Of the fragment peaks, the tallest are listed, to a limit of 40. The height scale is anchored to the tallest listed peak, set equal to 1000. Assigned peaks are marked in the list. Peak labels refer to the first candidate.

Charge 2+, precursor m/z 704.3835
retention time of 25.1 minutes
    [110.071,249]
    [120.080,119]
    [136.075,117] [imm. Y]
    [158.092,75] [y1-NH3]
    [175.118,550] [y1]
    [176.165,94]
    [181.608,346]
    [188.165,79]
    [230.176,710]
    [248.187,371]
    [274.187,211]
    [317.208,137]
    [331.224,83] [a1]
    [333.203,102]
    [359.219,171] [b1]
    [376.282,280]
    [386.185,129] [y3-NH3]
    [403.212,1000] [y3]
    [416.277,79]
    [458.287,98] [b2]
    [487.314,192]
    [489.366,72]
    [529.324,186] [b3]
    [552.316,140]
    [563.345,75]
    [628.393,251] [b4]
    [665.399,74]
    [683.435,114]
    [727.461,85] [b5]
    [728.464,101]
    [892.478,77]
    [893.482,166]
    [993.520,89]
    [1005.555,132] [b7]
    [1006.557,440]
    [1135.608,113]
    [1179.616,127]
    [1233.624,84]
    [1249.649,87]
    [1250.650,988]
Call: (+229.16)-EVAVVYDPMR
Est. probability: 99%
Not ruled out: none
Bonds covered: 7 of 9
From protein: Nus factor SuhB (suhB, P0ADG6)
Protein's organism: Escherichia coli
Stretches of unproven order: Y6-D7, P8-M9

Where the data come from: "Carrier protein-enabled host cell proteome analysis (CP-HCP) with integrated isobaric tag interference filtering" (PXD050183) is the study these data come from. Biological source: Escherichia coli. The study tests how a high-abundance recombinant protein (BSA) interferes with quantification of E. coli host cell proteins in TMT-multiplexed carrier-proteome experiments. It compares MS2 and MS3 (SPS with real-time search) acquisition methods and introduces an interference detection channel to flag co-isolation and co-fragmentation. Recorded for this sample: strain: DH5-alpha; material: cell lysate digest; medium: LB broth. Digested with trypsin. Measured on Orbitrap Fusion (HCD).